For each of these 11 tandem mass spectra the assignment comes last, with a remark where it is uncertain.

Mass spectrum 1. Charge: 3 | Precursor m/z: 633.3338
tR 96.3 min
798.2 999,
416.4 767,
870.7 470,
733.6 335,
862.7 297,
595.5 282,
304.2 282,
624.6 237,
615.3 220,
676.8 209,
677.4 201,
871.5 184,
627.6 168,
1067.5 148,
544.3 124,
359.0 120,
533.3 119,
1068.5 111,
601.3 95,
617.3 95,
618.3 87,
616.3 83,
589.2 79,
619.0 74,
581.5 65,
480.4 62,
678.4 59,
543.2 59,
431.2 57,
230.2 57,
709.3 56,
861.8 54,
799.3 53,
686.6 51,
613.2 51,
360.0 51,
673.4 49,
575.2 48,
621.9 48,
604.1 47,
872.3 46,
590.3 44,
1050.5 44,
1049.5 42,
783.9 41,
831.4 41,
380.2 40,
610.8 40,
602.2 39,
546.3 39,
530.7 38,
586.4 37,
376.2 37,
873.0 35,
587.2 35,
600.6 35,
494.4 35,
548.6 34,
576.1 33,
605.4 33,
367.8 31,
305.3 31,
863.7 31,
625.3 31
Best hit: [TMT6plex]-K[TMT6plex]EDQTEYLEER (99%)
Molecular formula: C76[13C]8H134N18[15N]2O29
Calculated mass: 1896.9835 Da
Error: -2.1 ppm
Order not shown by the fragments: K1-E2, Q4-E6
Peak identities:
798.2 999 b9^2+,
416.4 767 b3^2+,
870.7 470 ?,
733.6 335 b8^2+,
862.7 297 b10^2+,
595.5 282 b6^2+,
304.2 282 y2,
624.6 237 ?,
615.3 220 ?,
676.8 209 b7^2+,
677.4 201 ?,
871.5 184 ?,
627.6 168 parent-H2O^3+,
1067.5 148 y8,
544.3 124 ?,
359.0 120 b2^2+,
533.3 119 ?,
1068.5 111 y8 isotope,
601.3 95 ?,
617.3 95 ?,
618.3 87 ?,
616.3 83 ?,
589.2 79 ?,
619.0 74 ?,
581.5 65 ?,
480.4 62 ?,
678.4 59 ?,
543.2 59 ?,
431.2 57 ?,
230.2 57 ?,
709.3 56 y5,
861.8 54 ?,
799.3 53 ?,
686.6 51 ?,
613.2 51 ?,
360.0 51 ?,
673.4 49 ?,
575.2 48 ?,
621.9 48 ?,
604.1 47 ?,
872.3 46 ?,
590.3 44 ?,
1050.5 44 ?,
1049.5 42 ?,
783.9 41 ?,
831.4 41 b3,
380.2 40 ?,
610.8 40 ?,
602.2 39 ?,
546.3 39 y4,
530.7 38 ?,
586.4 37 ?,
376.2 37 ?,
873.0 35 ?,
587.2 35 ?,
600.6 35 ?,
494.4 35 ?,
548.6 34 ?,
576.1 33 ?,
605.4 33 ?,
367.8 31 ?,
305.3 31 ?,
863.7 31 ?,
625.3 31 ?

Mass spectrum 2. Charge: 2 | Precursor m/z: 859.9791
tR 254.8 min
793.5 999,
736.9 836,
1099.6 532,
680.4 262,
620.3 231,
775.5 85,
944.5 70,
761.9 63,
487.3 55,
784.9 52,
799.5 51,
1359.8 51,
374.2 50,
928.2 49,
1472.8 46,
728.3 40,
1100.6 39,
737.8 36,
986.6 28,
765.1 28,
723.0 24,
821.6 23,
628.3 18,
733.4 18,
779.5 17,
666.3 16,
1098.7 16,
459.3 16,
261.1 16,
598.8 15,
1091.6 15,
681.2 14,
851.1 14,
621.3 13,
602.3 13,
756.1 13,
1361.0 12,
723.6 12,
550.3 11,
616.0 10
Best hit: [TMT6plex]-LGLDFPNLPYLID (99%)
Molecular formula: C80[13C]4H128N15[15N]O22
Calculated mass: 1717.9494 Da
Error: -3.3 ppm
Order not shown by the fragments: L1-F5, P6-N7, P9-Y10, I12-D13
Peak identities:
793.5 999 ?,
736.9 836 ?,
1099.6 532 b8,
680.4 262 ?,
620.3 231 y5,
775.5 85 b5,
944.5 70 y8,
761.9 63 ?,
487.3 55 ?,
784.9 52 ?,
799.5 51 ?,
1359.8 51 b10,
374.2 50 ?,
928.2 49 ?,
1472.8 46 b11,
728.3 40 ?,
1100.6 39 b8 isotope,
737.8 36 ?,
986.6 28 b7,
765.1 28 ?,
723.0 24 ?,
821.6 23 ?,
628.3 18 ?,
733.4 18 ?,
779.5 17 ?,
666.3 16 ?,
1098.7 16 ?,
459.3 16 ?,
261.1 16 ?,
598.8 15 ?,
1091.6 15 ?,
681.2 14 ?,
851.1 14 ?,
621.3 13 y5 isotope,
602.3 13 ?,
756.1 13 ?,
1361.0 12 ?,
723.6 12 ?,
550.3 11 ?,
616.0 10 ?

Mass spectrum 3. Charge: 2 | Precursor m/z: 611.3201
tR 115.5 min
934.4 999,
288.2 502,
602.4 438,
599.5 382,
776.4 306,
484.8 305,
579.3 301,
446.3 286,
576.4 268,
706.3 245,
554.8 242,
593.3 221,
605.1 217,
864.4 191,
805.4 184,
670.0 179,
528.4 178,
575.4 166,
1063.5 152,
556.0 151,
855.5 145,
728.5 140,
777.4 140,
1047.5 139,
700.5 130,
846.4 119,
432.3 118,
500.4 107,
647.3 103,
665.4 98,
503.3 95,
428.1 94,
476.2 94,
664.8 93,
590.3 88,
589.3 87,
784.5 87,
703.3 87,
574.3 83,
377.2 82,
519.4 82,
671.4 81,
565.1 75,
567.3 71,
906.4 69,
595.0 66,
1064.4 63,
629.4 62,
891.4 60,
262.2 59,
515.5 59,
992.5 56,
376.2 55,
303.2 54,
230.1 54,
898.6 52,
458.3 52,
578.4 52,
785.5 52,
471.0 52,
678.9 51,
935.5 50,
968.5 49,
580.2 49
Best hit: [TMT6plex]-TDEMVELR (99%)
Molecular formula: C48[13C]4H89N12[15N]O18S
Calculated mass: 1220.6274 Da
Error: -1.4 ppm
Order not shown by the fragments: none
Peak identities:
934.4 999 b6,
288.2 502 y2,
602.4 438 parent-H2O^2+,
599.5 382 ?,
776.4 306 y6,
484.8 305 ?,
579.3 301 ?,
446.3 286 b2,
576.4 268 ?,
706.3 245 b4,
554.8 242 ?,
593.3 221 ?,
605.1 217 ?,
864.4 191 ?,
805.4 184 b5,
670.0 179 ?,
528.4 178 ?,
575.4 166 b3,
1063.5 152 ?,
556.0 151 ?,
855.5 145 ?,
728.5 140 ?,
777.4 140 y6 isotope,
1047.5 139 b7,
700.5 130 ?,
846.4 119 ?,
432.3 118 ?,
500.4 107 ?,
647.3 103 y5,
665.4 98 ?,
503.3 95 ?,
428.1 94 b2-H2O,
476.2 94 ?,
664.8 93 ?,
590.3 88 ?,
589.3 87 ?,
784.5 87 ?,
703.3 87 ?,
574.3 83 ?,
377.2 82 ?,
519.4 82 ?,
671.4 81 ?,
565.1 75 ?,
567.3 71 ?,
906.4 69 a6,
595.0 66 ?,
1064.4 63 ?,
629.4 62 y5-H2O,
891.4 60 y7,
262.2 59 ?,
515.5 59 ?,
992.5 56 ?,
376.2 55 ?,
303.2 54 a1,
230.1 54 ?,
898.6 52 ?,
458.3 52 ?,
578.4 52 ?,
785.5 52 ?,
471.0 52 ?,
678.9 51 ?,
935.5 50 b6 isotope,
968.5 49 ?,
580.2 49 ?

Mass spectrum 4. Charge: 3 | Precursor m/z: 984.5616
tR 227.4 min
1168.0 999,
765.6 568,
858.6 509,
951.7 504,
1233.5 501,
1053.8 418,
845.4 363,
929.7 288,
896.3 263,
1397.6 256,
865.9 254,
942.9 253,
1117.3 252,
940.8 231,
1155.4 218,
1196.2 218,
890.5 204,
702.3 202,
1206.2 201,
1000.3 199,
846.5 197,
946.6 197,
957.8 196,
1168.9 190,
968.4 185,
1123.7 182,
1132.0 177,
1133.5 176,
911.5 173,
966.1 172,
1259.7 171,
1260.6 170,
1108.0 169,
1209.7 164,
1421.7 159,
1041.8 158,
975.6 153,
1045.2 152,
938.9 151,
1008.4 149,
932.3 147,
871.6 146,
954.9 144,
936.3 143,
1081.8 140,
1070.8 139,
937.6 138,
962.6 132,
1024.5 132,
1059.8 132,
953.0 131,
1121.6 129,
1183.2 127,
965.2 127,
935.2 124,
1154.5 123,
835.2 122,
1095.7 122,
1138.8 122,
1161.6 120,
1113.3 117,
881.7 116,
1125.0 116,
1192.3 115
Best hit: [TMT6plex]-TIEEYAIC[Carbamidomethyl]PDLK[TMT6plex]VDLSVLGK[TMT6plex] isolated at M+1 (80%)
Peak identities:
1168.0 999 ?,
765.6 568 y10^2+,
858.6 509 ?,
951.7 504 y13^2+,
1233.5 501 ?,
1053.8 418 b14^2+,
845.4 363 y6,
929.7 288 ?,
896.3 263 ?,
1397.6 256 ?,
865.9 254 ?,
942.9 253 ?,
1117.3 252 ?,
940.8 231 ?,
1155.4 218 ?,
1196.2 218 ?,
890.5 204 ?,
702.3 202 b4,
1206.2 201 ?,
1000.3 199 ?,
846.5 197 y6 isotope,
946.6 197 b12^2+,
957.8 196 ?,
1168.9 190 ?,
968.4 185 ?,
1123.7 182 ?,
1132.0 177 ?,
1133.5 176 ?,
911.5 173 ?,
966.1 172 ?,
1259.7 171 b18^2+,
1260.6 170 ?,
1108.0 169 ?,
1209.7 164 ?,
1421.7 159 b10,
1041.8 158 ?,
975.6 153 ?,
1045.2 152 ?,
938.9 151 ?,
1008.4 149 ?,
932.3 147 ?,
871.6 146 y12^2+,
954.9 144 ?,
936.3 143 b6,
1081.8 140 ?,
1070.8 139 ?,
937.6 138 ?,
962.6 132 ?,
1024.5 132 ?,
1059.8 132 ?,
953.0 131 ?,
1121.6 129 ?,
1183.2 127 ?,
965.2 127 ?,
935.2 124 ?,
1154.5 123 ?,
835.2 122 ?,
1095.7 122 ?,
1138.8 122 ?,
1161.6 120 ?,
1113.3 117 ?,
881.7 116 ?,
1125.0 116 ?,
1192.3 115 ?

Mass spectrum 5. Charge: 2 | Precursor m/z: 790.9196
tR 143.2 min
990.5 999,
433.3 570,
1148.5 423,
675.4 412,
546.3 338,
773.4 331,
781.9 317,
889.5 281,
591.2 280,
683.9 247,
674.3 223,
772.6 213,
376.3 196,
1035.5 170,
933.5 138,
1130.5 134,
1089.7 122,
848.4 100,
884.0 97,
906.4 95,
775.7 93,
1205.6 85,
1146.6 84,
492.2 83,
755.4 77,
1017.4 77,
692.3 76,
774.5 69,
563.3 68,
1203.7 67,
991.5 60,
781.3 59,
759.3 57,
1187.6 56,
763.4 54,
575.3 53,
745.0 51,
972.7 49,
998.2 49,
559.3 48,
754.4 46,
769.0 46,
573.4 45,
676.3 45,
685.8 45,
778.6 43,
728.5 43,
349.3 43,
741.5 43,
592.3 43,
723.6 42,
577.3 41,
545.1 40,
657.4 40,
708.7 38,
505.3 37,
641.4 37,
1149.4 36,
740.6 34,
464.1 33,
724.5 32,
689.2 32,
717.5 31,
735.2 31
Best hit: VDYGGVTVDELGK[TMT6plex] (99%)
Molecular formula: C67[13C]4H114N15[15N]O24
Calculated mass: 1579.8296 Da
Error: -3.2 ppm
Order not shown by the fragments: V8-D9
Peak identities:
990.5 999 y7,
433.3 570 y2,
1148.5 423 b11,
675.4 412 y4,
546.3 338 y3,
773.4 331 b8-H2O or y5-NH3,
781.9 317 parent-H2O^2+,
889.5 281 y6,
591.2 280 b6,
683.9 247 y11^2+,
674.3 223 b7-H2O,
772.6 213 ?,
376.3 196 y1,
1035.5 170 b10,
933.5 138 ?,
1130.5 134 b11-H2O,
1089.7 122 y8,
848.4 100 ?,
884.0 97 ?,
906.4 95 b9,
775.7 93 ?,
1205.6 85 b12,
1146.6 84 y9,
492.2 83 b5,
755.4 77 ?,
1017.4 77 b10-H2O,
692.3 76 b7,
774.5 69 ?,
563.3 68 a6,
1203.7 67 y10,
991.5 60 y7 isotope,
781.3 59 ?,
759.3 57 ?,
1187.6 56 b12-H2O,
763.4 54 a8,
575.3 53 ?,
745.0 51 ?,
972.7 49 ?,
998.2 49 ?,
559.3 48 ?,
754.4 46 ?,
769.0 46 ?,
573.4 45 ?,
676.3 45 y4 isotope,
685.8 45 ?,
778.6 43 ?,
728.5 43 ?,
349.3 43 ?,
741.5 43 y12^2+,
592.3 43 b6 isotope,
723.6 42 ?,
577.3 41 ?,
545.1 40 ?,
657.4 40 y4-H2O,
708.7 38 ?,
505.3 37 ?,
641.4 37 ?,
1149.4 36 b11 isotope,
740.6 34 ?,
464.1 33 ?,
724.5 32 ?,
689.2 32 ?,
717.5 31 ?,
735.2 31 ?

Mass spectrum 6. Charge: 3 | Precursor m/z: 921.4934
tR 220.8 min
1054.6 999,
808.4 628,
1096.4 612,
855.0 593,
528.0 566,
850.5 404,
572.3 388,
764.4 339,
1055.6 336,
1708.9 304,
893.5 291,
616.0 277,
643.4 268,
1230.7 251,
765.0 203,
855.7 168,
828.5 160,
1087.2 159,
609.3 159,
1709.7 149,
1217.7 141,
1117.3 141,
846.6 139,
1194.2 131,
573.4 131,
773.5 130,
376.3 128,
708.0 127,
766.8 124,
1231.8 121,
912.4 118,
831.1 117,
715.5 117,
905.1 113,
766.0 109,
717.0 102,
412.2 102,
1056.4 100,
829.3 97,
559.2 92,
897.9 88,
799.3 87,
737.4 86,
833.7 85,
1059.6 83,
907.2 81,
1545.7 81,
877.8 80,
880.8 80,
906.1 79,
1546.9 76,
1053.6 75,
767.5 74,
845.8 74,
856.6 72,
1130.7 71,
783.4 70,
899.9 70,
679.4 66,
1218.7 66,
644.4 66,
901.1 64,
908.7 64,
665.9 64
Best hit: [TMT6plex]-DGTVLC[Carbamidomethyl]ELIN[Deamidated]SLYPEGQAPVK[TMT6plex] (95%)
Molecular formula: C117[13C]8H202N26[15N]2O39S
Calculated mass: 2761.4614 Da
Error: -1.1 ppm
Order not shown by the fragments: D1-T3, V4-L5, C6-I9, N10-S11, P14-E15, G16-Q17, P19-V20
Peak identities:
1054.6 999 y8,
808.4 628 ?,
1096.4 612 b18^2+,
855.0 593 b13^2+,
528.0 566 y8^2+,
850.5 404 ?,
572.3 388 y3,
764.4 339 b12-H2O^2+,
1055.6 336 y8 isotope,
1708.9 304 b13,
893.5 291 ?,
616.0 277 b9^2+,
643.4 268 y4,
1230.7 251 b9,
765.0 203 ?,
855.7 168 ?,
828.5 160 y6,
1087.2 159 b18-H2O^2+,
609.3 159 y9^2+,
1709.7 149 b13 isotope,
1217.7 141 y9,
1117.3 141 ?,
846.6 139 ?,
1194.2 131 b20^2+,
573.4 131 y3 isotope,
773.5 130 b12^2+,
376.3 128 y1,
708.0 127 b11-H2O^2+,
766.8 124 y12^2+,
1231.8 121 b9 isotope,
912.4 118 ?,
831.1 117 ?,
715.5 117 b5,
905.1 113 ?,
766.0 109 ?,
717.0 102 b11^2+,
412.2 102 ?,
1056.4 100 ?,
829.3 97 ?,
559.2 92 ?,
897.9 88 ?,
799.3 87 ?,
737.4 86 ?,
833.7 85 ?,
1059.6 83 ?,
907.2 81 ?,
1545.7 81 b12,
877.8 80 ?,
880.8 80 ?,
906.1 79 ?,
1546.9 76 b12 isotope,
1053.6 75 ?,
767.5 74 ?,
845.8 74 b13-H2O^2+,
856.6 72 ?,
1130.7 71 y18^2+,
783.4 70 ?,
899.9 70 ?,
679.4 66 ?,
1218.7 66 y9 isotope,
644.4 66 y4 isotope,
901.1 64 ?,
908.7 64 ?,
665.9 64 y10^2+

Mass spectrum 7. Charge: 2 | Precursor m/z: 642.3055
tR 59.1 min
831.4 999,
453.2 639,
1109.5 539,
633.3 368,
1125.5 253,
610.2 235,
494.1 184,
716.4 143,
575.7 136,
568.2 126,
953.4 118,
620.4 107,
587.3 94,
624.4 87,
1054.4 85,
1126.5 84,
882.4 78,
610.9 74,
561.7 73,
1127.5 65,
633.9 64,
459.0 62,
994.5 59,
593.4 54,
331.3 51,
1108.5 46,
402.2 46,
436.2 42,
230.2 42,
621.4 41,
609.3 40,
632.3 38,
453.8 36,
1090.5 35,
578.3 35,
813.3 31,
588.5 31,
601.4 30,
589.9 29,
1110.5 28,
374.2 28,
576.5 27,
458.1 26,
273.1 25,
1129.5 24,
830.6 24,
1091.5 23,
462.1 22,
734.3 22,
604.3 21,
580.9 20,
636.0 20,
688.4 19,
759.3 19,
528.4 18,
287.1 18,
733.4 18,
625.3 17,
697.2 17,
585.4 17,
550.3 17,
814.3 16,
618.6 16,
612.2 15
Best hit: [TMT6plex]-TAGQEDYDR (99%)
Molecular formula: C50[13C]4H83N14[15N]O21
Calculated mass: 1282.5992 Da
Error: -2.2 ppm
Order not shown by the fragments: G3-Q4
Peak identities:
831.4 999 b6,
453.2 639 y3,
1109.5 539 b8,
633.3 368 parent-H2O^2+,
1125.5 253 ?,
610.2 235 ?,
494.1 184 ?,
716.4 143 b5,
575.7 136 ?,
568.2 126 y4,
953.4 118 y8,
620.4 107 ?,
587.3 94 b4,
624.4 87 ?,
1054.4 85 ?,
1126.5 84 ?,
882.4 78 y7,
610.9 74 ?,
561.7 73 ?,
1127.5 65 ?,
633.9 64 ?,
459.0 62 ?,
994.5 59 b7,
593.4 54 ?,
331.3 51 b1,
1108.5 46 ?,
402.2 46 b2,
436.2 42 y3-NH3,
230.2 42 ?,
621.4 41 ?,
609.3 40 ?,
632.3 38 ?,
453.8 36 ?,
1090.5 35 ?,
578.3 35 ?,
813.3 31 b6-H2O,
588.5 31 b4 isotope,
601.4 30 ?,
589.9 29 ?,
1110.5 28 b8 isotope,
374.2 28 a2,
576.5 27 ?,
458.1 26 ?,
273.1 25 y2-NH3,
1129.5 24 ?,
830.6 24 ?,
1091.5 23 ?,
462.1 22 ?,
734.3 22 ?,
604.3 21 ?,
580.9 20 ?,
636.0 20 ?,
688.4 19 ?,
759.3 19 ?,
528.4 18 ?,
287.1 18 ?,
733.4 18 ?,
625.3 17 ?,
697.2 17 ?,
585.4 17 ?,
550.3 17 y4-H2O,
814.3 16 ?,
618.6 16 ?,
612.2 15 ?

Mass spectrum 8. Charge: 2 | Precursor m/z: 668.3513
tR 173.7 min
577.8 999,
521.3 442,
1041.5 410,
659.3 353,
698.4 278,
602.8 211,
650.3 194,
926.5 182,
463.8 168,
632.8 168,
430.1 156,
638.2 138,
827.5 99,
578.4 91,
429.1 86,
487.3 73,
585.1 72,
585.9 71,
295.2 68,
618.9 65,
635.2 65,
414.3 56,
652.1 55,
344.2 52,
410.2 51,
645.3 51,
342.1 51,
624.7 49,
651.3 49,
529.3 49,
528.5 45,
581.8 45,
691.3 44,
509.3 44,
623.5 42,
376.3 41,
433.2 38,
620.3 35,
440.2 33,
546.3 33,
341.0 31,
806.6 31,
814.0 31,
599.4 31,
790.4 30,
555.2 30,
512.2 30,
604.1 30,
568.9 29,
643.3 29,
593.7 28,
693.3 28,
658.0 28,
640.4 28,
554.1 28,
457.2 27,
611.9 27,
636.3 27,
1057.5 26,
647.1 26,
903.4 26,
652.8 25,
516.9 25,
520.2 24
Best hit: [TMT6plex]-GNPTVEVDLY (99%)
Molecular formula: C57[13C]4H95N12[15N]O20
Calculated mass: 1334.6921 Da
Error: -3.0 ppm
Order not shown by the fragments: G1-T4, L9-Y10
Peak identities:
577.8 999 ?,
521.3 442 ?,
1041.5 410 b8,
659.3 353 parent-H2O^2+,
698.4 278 b5,
602.8 211 ?,
650.3 194 ?,
926.5 182 b7,
463.8 168 ?,
632.8 168 ?,
430.1 156 ?,
638.2 138 y5,
827.5 99 b6,
578.4 91 ?,
429.1 86 ?,
487.3 73 ?,
585.1 72 ?,
585.9 71 ?,
295.2 68 y2,
618.9 65 ?,
635.2 65 ?,
414.3 56 ?,
652.1 55 ?,
344.2 52 ?,
410.2 51 y3,
645.3 51 ?,
342.1 51 ?,
624.7 49 ?,
651.3 49 ?,
529.3 49 ?,
528.5 45 ?,
581.8 45 ?,
691.3 44 ?,
509.3 44 y4,
623.5 42 ?,
376.3 41 ?,
433.2 38 ?,
620.3 35 y5-H2O,
440.2 33 ?,
546.3 33 ?,
341.0 31 ?,
806.6 31 ?,
814.0 31 ?,
599.4 31 b4,
790.4 30 ?,
555.2 30 ?,
512.2 30 ?,
604.1 30 ?,
568.9 29 ?,
643.3 29 ?,
593.7 28 ?,
693.3 28 ?,
658.0 28 ?,
640.4 28 ?,
554.1 28 ?,
457.2 27 ?,
611.9 27 ?,
636.3 27 ?,
1057.5 26 ?,
647.1 26 ?,
903.4 26 ?,
652.8 25 ?,
516.9 25 ?,
520.2 24 ?

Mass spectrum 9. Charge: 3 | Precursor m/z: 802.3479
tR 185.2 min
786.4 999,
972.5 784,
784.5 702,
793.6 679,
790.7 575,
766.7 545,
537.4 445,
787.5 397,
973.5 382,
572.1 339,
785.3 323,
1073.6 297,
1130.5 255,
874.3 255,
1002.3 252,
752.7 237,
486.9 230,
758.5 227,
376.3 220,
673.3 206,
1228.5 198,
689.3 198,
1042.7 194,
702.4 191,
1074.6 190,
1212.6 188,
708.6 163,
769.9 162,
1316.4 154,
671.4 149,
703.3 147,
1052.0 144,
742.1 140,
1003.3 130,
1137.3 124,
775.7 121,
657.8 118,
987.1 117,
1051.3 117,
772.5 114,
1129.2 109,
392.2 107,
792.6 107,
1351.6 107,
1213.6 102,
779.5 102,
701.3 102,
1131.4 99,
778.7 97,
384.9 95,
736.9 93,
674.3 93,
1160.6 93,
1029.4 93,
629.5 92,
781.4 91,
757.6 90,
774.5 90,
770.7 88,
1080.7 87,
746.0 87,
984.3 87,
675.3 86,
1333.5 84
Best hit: [TMT6plex]-DNLTLWTSDQQDD[Dehydrated]DGGEGNN (15%); or [TMT6plex]-DNLTLWTSDQQDDD[Dehydrated]GGEGNN (15%); or [TMT6plex]-DNLTLWTSDQQD[Dehydrated]DDGGEGNN (5%)
Peak identities (best match):
786.4 999 b5,
972.5 784 b6,
784.5 702 ?,
793.6 679 ?,
790.7 575 ?,
766.7 545 b11^2+,
537.4 445 b7^2+,
787.5 397 b5 isotope,
973.5 382 b6 isotope,
572.1 339 ?,
785.3 323 ?,
1073.6 297 b7,
1130.5 255 y11,
874.3 255 y9,
1002.3 252 y10,
752.7 237 ?,
486.9 230 ?,
758.5 227 ?,
376.3 220 ?,
673.3 206 b4,
1228.5 198 ?,
689.3 198 ?,
1042.7 194 b17-H2O^2+,
702.4 191 b10^2+,
1074.6 190 b7 isotope,
1212.6 188 ?,
708.6 163 ?,
769.9 162 ?,
1316.4 154 ?,
671.4 149 ?,
703.3 147 ?,
1052.0 144 ?,
742.1 140 ?,
1003.3 130 y10 isotope,
1137.3 124 b19^2+,
775.7 121 ?,
657.8 118 ?,
987.1 117 b16^2+,
1051.3 117 ?,
772.5 114 ?,
1129.2 109 ?,
392.2 107 ?,
792.6 107 ?,
1351.6 107 ?,
1213.6 102 ?,
779.5 102 ?,
701.3 102 ?,
1131.4 99 y11 isotope,
778.7 97 ?,
384.9 95 ?,
736.9 93 ?,
674.3 93 b4 isotope,
1160.6 93 b8,
1029.4 93 ?,
629.5 92 ?,
781.4 91 ?,
757.6 90 b11-H2O^2+,
774.5 90 ?,
770.7 88 ?,
1080.7 87 ?,
746.0 87 ?,
984.3 87 ?,
675.3 86 ?,
1333.5 84 ?

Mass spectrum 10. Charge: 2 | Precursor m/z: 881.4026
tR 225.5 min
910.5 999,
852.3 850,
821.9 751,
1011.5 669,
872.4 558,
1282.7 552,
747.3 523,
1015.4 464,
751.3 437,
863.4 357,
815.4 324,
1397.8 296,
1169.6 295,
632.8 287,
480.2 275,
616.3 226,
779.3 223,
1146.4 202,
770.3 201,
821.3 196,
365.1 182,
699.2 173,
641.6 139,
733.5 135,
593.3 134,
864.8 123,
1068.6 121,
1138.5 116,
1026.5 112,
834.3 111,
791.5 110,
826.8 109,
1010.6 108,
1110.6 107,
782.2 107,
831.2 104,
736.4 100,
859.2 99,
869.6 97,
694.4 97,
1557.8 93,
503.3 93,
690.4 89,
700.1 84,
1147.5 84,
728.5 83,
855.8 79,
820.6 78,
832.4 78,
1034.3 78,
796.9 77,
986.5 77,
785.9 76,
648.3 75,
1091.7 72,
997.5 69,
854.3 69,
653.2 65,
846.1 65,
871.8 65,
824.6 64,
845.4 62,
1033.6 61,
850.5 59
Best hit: [TMT6plex]-GTDIMYTGTLDC[Carbamidomethyl]W (99%)
Molecular formula: C74[13C]4H117N16[15N]O25S2
Calculated mass: 1760.7952 Da
Error: -2.6 ppm
Order not shown by the fragments: G1-D3
Peak identities:
910.5 999 b6,
852.3 850 y7,
821.9 751 ?,
1011.5 669 b7,
872.4 558 parent-H2O^2+,
1282.7 552 b10,
747.3 523 b5,
1015.4 464 y8,
751.3 437 y6,
863.4 357 ?,
815.4 324 ?,
1397.8 296 b11,
1169.6 295 b9,
632.8 287 ?,
480.2 275 y3,
616.3 226 b4,
779.3 223 ?,
1146.4 202 y9,
770.3 201 ?,
821.3 196 ?,
365.1 182 y2,
699.2 173 ?,
641.6 139 ?,
733.5 135 ?,
593.3 134 y4,
864.8 123 ?,
1068.6 121 b8,
1138.5 116 ?,
1026.5 112 ?,
834.3 111 y7-H2O,
791.5 110 ?,
826.8 109 ?,
1010.6 108 ?,
1110.6 107 ?,
782.2 107 ?,
831.2 104 ?,
736.4 100 ?,
859.2 99 ?,
869.6 97 ?,
694.4 97 y5,
1557.8 93 b12,
503.3 93 b3,
690.4 89 ?,
700.1 84 ?,
1147.5 84 y9 isotope,
728.5 83 ?,
855.8 79 ?,
820.6 78 ?,
832.4 78 ?,
1034.3 78 ?,
796.9 77 ?,
986.5 77 ?,
785.9 76 ?,
648.3 75 ?,
1091.7 72 ?,
997.5 69 y8-H2O,
854.3 69 ?,
653.2 65 ?,
846.1 65 ?,
871.8 65 ?,
824.6 64 ?,
845.4 62 ?,
1033.6 61 ?,
850.5 59 ?

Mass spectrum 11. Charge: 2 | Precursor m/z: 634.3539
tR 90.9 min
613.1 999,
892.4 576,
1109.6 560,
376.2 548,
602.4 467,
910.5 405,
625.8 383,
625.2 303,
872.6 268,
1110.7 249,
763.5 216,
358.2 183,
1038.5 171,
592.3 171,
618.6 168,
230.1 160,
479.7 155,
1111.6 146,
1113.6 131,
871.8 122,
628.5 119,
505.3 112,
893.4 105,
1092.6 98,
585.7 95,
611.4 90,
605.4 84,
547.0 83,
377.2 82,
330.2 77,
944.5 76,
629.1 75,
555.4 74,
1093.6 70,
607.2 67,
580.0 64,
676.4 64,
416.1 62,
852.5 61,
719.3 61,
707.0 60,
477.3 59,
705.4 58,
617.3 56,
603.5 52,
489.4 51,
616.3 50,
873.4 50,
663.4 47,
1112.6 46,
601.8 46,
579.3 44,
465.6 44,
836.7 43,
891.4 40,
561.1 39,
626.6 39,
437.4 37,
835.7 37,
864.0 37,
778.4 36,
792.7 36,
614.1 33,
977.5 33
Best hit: [TMT6plex]-GEFSGANK[TMT6plex] (45%); or [TMT6plex]-M[Oxidation]DASLEK[TMT6plex] (35%)
Peak identities (best match):
613.1 999 ?,
892.4 576 b7,
1109.6 560 ?,
376.2 548 y1,
602.4 467 ?,
910.5 405 ?,
625.8 383 ?,
625.2 303 parent-H2O^2+,
872.6 268 ?,
1110.7 249 ?,
763.5 216 ?,
358.2 183 y1-H2O,
1038.5 171 ?,
592.3 171 ?,
618.6 168 y4,
230.1 160 ?,
479.7 155 ?,
1111.6 146 ?,
1113.6 131 ?,
871.8 122 ?,
628.5 119 ?,
505.3 112 ?,
893.4 105 b7 isotope,
1092.6 98 ?,
585.7 95 ?,
611.4 90 ?,
605.4 84 ?,
547.0 83 ?,
377.2 82 y1 isotope,
330.2 77 ?,
944.5 76 ?,
629.1 75 ?,
555.4 74 ?,
1093.6 70 ?,
607.2 67 ?,
580.0 64 ?,
676.4 64 ?,
416.1 62 b2,
852.5 61 y6,
719.3 61 ?,
707.0 60 ?,
477.3 59 ?,
705.4 58 y5,
617.3 56 ?,
603.5 52 ?,
489.4 51 ?,
616.3 50 ?,
873.4 50 ?,
663.4 47 ?,
1112.6 46 ?,
601.8 46 ?,
579.3 44 ?,
465.6 44 ?,
836.7 43 ?,
891.4 40 ?,
561.1 39 ?,
626.6 39 ?,
437.4 37 ?,
835.7 37 ?,
864.0 37 ?,
778.4 36 b6,
792.7 36 ?,
614.1 33 ?,
977.5 33 ?

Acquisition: Sample from Rattus norvegicus. Sample conditions: strain: Han Wistar (RjHan:WI); time: 12 weeks on diet; diet: CDAA and CSAA animals mixed in one TMT plex. Peptides were generated by digestion with trypsin. Which instrument and fragmentation? Orbitrap Fusion Lumos and CID. Expect fragment mass errors of up to 0.5 m/z.